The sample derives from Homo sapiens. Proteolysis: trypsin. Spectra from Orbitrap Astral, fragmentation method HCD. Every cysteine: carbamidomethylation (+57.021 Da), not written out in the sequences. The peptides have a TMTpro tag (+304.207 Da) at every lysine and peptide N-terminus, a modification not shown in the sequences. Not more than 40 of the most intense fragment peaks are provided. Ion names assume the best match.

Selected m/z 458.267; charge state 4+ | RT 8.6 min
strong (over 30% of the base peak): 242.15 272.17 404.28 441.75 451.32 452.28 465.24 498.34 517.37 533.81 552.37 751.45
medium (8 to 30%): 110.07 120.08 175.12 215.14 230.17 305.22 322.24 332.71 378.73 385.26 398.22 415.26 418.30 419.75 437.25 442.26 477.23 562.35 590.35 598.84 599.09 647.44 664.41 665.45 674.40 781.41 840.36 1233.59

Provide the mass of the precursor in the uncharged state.
Neutral mass = 4 × (m/z − 1.00728) = 1829.039 Da.

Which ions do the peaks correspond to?
* 451.32 = y(1)
* 552.37 = y(2)
* 665.45 = y(3)
* 465.24 = b(1)
* 840.36 = b(5)
* 647.44 = y(3)-H2O
* 674.40 = y(10)-H2O++
* 437.25 = a(1)
* 242.15 = int(GAI)
* 305.22 = cleaved tag

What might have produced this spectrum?
CCSGAIIVLTK, probability 99%

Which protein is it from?
Pyruvate kinase PKM (PKM, P14618), residues 423 to 433.